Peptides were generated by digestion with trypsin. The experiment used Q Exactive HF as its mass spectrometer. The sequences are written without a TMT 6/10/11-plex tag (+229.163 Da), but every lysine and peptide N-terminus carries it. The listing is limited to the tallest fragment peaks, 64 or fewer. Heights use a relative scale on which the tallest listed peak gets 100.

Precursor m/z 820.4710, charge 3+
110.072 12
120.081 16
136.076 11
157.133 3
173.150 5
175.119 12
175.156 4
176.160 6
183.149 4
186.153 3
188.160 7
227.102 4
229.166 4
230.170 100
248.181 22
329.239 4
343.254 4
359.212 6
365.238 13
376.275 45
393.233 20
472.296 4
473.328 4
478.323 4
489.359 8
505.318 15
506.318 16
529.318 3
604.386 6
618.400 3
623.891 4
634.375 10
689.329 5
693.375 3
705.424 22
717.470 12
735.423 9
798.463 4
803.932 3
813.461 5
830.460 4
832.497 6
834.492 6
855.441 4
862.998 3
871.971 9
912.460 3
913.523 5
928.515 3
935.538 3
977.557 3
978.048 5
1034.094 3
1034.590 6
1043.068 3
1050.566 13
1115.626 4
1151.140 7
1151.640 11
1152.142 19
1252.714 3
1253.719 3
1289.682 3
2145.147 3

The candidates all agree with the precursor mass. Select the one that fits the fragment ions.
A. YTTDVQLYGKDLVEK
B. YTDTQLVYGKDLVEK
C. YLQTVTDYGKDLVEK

C (YLQTVTDYGKDLVEK). b and y ion matches: 13 for A, 13 for B and 21 for C.

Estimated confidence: 0.99
Marked peaks: 376.275: y1+ | 505.318: y2+ | 604.386: y3+ | 717.470: y4+ | 832.497: y5+ | 623.891: y7++ | 705.424: y8++ | 813.461: y10++ | 862.998: y11++ | 913.523: y12++ | 1034.094: y14++ | 393.233: b1+ | 506.318: b2+ | 634.375: b3+ | 735.423: b4+ | 834.492: b5+ | 935.538: b6+ | 1050.566: b7+ | 871.971: b11++ | 928.515: b12++ | 978.048: b13++ | 365.238: a1+ | 478.323: a2+ | 693.375: DYGK internal | 136.076: Y immonium | 230.170: whole tag | 1034.590: y14++ M+1